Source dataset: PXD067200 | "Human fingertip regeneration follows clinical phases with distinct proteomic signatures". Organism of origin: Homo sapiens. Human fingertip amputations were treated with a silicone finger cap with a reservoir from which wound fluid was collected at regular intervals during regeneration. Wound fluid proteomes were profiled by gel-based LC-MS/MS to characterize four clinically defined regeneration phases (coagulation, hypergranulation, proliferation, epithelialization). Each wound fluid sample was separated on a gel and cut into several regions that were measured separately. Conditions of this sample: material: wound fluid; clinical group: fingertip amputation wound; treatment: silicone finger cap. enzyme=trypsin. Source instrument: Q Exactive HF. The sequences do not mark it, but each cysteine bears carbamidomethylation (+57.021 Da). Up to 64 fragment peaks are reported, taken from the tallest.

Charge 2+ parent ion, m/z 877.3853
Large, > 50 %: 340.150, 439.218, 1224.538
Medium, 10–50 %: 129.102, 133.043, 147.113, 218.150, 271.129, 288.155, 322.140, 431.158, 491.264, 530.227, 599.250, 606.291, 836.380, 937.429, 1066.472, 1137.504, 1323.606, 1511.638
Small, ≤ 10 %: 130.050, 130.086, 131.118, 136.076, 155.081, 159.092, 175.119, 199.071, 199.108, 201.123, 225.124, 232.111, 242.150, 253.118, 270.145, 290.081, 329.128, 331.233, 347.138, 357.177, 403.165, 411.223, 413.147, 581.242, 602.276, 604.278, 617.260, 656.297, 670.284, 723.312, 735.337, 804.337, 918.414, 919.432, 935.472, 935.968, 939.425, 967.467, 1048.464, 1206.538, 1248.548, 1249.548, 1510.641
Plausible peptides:
1. (fo)-IECVSAETTEDCIAK (80%)
2. none of these (20%)
Neutral mass: 1752.756 Da
Assignments: {"y1": 147.113, "y2": 218.150, "y3": 331.233, "y4": 491.264, "y5": 606.291, "y6": 735.337, "y7": 836.380, "y8": 937.429, "y9": 1066.472, "y10": 1137.504, "y11": 1224.538, "y12": 1323.606, "b2": 271.129, "b3": 431.158, "b4": 530.227, "b5": 617.260, "y1-H2O": 129.102, "y1-NH3": 130.086, "y2-NH3": 201.123, "y9-H2O": 1048.464, "y11-H2O": 1206.538, "b2-H2O": 253.118, "b3-H2O": 413.147, "b5-H2O": 599.250, "b6-H2O": 670.284, "a3": 403.165, "int(EC)": 290.081, "int(CVS-H2O)": 329.128, "int(CVS)": 347.138, "Imm-C(cam)": 133.043}